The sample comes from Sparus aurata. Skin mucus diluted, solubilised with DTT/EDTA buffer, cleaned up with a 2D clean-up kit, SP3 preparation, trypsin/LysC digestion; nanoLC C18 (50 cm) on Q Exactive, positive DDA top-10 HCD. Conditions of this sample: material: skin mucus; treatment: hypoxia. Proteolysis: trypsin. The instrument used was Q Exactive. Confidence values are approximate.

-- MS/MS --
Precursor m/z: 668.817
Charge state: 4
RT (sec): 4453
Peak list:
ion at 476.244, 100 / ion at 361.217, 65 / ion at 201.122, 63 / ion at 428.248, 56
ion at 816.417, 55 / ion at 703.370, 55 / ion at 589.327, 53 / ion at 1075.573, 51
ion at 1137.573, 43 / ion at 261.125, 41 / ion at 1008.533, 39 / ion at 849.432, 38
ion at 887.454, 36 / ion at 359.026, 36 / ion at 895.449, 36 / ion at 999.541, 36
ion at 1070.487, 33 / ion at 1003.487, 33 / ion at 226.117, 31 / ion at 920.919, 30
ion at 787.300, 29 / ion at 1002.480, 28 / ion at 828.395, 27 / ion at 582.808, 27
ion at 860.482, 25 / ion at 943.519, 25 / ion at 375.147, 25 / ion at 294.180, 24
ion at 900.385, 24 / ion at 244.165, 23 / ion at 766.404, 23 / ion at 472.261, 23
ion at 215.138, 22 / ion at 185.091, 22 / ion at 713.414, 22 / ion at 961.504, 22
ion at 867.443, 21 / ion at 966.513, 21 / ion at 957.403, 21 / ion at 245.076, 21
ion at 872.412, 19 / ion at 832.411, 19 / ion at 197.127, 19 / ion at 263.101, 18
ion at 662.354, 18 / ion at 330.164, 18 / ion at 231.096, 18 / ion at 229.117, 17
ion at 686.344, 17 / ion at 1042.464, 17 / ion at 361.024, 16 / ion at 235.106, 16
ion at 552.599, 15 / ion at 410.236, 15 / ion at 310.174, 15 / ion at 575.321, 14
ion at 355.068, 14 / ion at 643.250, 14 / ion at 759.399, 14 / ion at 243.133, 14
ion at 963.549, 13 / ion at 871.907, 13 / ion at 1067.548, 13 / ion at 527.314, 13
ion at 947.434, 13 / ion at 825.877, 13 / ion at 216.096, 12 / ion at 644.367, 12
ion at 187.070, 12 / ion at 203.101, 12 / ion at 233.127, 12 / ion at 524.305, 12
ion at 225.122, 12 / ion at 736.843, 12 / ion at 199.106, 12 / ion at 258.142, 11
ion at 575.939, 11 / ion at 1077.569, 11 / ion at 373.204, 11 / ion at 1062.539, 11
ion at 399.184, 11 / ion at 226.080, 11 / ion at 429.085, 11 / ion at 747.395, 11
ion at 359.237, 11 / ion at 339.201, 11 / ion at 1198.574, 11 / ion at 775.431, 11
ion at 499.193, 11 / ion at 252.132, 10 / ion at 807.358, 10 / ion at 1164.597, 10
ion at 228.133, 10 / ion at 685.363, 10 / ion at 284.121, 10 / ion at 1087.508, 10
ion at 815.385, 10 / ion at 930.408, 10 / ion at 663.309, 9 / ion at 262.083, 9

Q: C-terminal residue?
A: Arginine, R.

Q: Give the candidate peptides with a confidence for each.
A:
1) TEMHSSNLGLKPATEEDENLDSVR | 0.99

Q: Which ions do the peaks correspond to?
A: y3 361.217, y4 476.244, y5 589.327, y6 703.370, y7 832.411, y8 947.434, b2 231.096, b4 499.193, b7 787.300, b8 900.385, b9 957.403, b10 1070.487, b11 1198.574, b16(3+) 575.939, b17(2+) 920.919, b19(2+) 1042.464, y6-H2O 685.363, y6-NH3 686.344, y7-NH3 815.385, y8-NH3 930.408, a2 203.101, internal-PATE 399.184, internal-PATEED 643.250

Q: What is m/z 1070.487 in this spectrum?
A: At m/z 1070.487: b10, corresponding to the first 10 residues (TEMHSSNLGL), charge 1+.

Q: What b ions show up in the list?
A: b2, b4, b7, b8, b9, b10, b11, b16, b17 and b19.